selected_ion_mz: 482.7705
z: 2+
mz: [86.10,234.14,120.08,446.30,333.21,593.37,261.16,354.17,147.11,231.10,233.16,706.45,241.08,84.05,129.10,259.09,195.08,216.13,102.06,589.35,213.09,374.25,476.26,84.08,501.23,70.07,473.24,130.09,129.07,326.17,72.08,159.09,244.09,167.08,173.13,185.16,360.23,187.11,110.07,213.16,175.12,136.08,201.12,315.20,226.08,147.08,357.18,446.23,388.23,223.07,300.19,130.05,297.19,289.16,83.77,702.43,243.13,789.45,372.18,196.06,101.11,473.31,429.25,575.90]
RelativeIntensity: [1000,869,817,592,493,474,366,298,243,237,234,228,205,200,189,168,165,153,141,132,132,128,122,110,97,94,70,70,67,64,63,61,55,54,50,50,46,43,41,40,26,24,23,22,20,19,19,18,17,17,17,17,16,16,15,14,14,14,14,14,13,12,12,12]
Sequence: EELFLVSK (99%)
PTMs: none
Molecular formula: C45H73N9O14
Theoretical neutral mass: 963.5277 Da
Precursor error: -1.3 ppm
Source protein: NADP-dependent oxidoreductase domain-containing protein (BJF96_g1088, A0A2J8CTC6)
Taxon: Verticillium dahliae
Measured neutral mass: 963.526 Da
Peak annotations: 72.08 -> immonium V | 84.05 -> immonium E-18 | 84.08 -> immonium K-17 | 86.10 -> immonium L/I | 101.11 -> immonium K | 102.06 -> a1 | 120.08 -> immonium F | 129.10 -> y1-18 | 130.09 -> y1-17 | 147.11 -> y1 | 185.16 -> internal-LV-28 | 187.11 -> internal-VS | 213.16 -> internal-LV | 216.13 -> y2-18 | 231.10 -> a2 | 233.16 -> internal-LF-28 | 234.14 -> y2 | 241.08 -> b2-18 | 243.13 -> internal-EL | 259.09 -> b2 | 261.16 -> internal-LF | 297.19 -> y5^2 | 300.19 -> internal-LVS | 315.20 -> y3-18 | 333.21 -> y3 | 354.17 -> b3-18 | 360.23 -> internal-FLV | 372.18 -> b3 | 374.25 -> internal-LFL | 446.30 -> y4 | 473.31 -> internal-LFLV | 501.23 -> b4-18 | 593.37 -> y5 | 706.45 -> y6

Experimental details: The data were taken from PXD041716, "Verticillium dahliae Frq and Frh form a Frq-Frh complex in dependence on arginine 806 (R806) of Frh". Origin (species): Verticillium dahliae JR2. Sample conditions: strain: JR2; material: mycelium; medium: simulated xylem medium; time: 2 days; extract: GFP pull-down eluate. Enzyme used for proteolysis: trypsin. Spectra from Q Exactive HF. Fragment peaks have been charge-reduced to 1+ wherever their charge could be determined.